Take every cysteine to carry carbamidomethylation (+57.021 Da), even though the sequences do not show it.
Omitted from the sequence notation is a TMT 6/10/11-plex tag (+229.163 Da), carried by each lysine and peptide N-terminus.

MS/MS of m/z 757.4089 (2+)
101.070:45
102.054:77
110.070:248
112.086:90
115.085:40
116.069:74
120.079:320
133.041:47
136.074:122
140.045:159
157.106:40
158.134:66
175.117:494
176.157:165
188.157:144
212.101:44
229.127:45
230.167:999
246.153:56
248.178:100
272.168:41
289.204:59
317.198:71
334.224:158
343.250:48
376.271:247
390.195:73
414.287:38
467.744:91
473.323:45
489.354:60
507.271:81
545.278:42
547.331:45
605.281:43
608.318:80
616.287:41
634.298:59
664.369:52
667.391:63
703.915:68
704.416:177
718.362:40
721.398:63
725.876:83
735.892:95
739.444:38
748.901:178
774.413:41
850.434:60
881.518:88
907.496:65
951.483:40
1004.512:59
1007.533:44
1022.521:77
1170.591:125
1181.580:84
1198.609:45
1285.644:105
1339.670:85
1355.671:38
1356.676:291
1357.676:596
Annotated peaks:
m/z 102.054: immonium E
m/z 112.086: immonium R-NH3
m/z 120.079: immonium F
m/z 157.106: y1-H2O
m/z 175.117: y1
m/z 229.127: y2-NH3
m/z 230.167: tag ion
m/z 246.153: y2
m/z 289.204: a1
m/z 317.198: b1
m/z 507.271: b2
m/z 608.318: b3
m/z 664.369: y6
m/z 721.398: b4
m/z 850.434: b5
m/z 951.483: b6
m/z 1004.512: b7-H2O
m/z 1007.533: y9
m/z 1022.521: b7
Putative peptide: SW(kyn)TLETAFVAR
Match confidence: 0.90
Modified residues: oxidation to kynurenine on W2; Chemical formula: C66[13C]4H109N16[15N]O20; Precursor mass error: -7.1 ppm; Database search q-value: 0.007; Source protein: Peptidase M20 domain-containing protein 2 (NEMVEDRAFT_v1g132910, A7SUT4); Location: 60-70

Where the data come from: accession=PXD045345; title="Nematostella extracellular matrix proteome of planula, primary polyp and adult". Species sampled: Nematostella vectensis. Experimental condition: material: decellularized mesoglea (extracellular matrix). The protein sample was treated with trypsin for digestion. Measurements were performed with Q Exactive as the instrument.